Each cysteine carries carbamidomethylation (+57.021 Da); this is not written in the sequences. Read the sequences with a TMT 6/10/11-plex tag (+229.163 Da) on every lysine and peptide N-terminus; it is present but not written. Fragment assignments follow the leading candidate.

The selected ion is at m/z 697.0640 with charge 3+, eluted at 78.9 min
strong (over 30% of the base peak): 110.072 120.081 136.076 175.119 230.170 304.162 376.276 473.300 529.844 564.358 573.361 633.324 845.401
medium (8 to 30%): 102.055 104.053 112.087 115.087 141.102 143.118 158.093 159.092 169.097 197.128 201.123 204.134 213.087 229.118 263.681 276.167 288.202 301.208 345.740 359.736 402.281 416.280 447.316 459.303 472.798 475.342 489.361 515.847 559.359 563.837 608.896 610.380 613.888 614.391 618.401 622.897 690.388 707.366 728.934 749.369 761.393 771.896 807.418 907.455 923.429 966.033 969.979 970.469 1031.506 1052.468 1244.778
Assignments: 102.055 is immonium E, 104.053 is immonium M, 112.087 is immonium R-NH3, 158.093 is y1-NH3, 175.119 is y1, 230.170 is tag ion, 304.162 is y2, 359.736 is b2^2+, 416.280 is b3^2+, 473.300 is b4^2+, 529.844 is b5^2+, 564.358 is b6-H2O^2+, 573.361 is b6^2+, 613.888 is b7-H2O^2+, 614.391 is b7-H2O^2+ isotope, 622.897 is b7^2+, 633.324 is y5, 728.934 is b9^2+, 845.401 is y7, 1031.506 is y9, 1244.778 is b7
Candidate: KMINLSVPDTIDER (99%)
Theoretical neutral mass: 2088.1655 Da | Precursor mass error: +2.2 ppm | Cleavages seen: 9 of 13 | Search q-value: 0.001 | Precursor neutral mass: 2088.170 Da | Cleavage: one end was not made by the enzyme | Stretches of unproven order: K1-M2, P8-D9, T10-D12

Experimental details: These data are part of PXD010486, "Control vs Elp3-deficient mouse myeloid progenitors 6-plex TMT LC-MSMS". This one is from Mus musculus. Recorded for this sample: material: bone marrow myeloid progenitor cells (Lineage- Sca1- Kit+); genotypes mixed: control (Elp3 floxed) and Elp3-deficient (Elp3 floxed vav-iCre), 3 each. Proteolysis: trypsin. Mass spectrometer used: Q Exactive.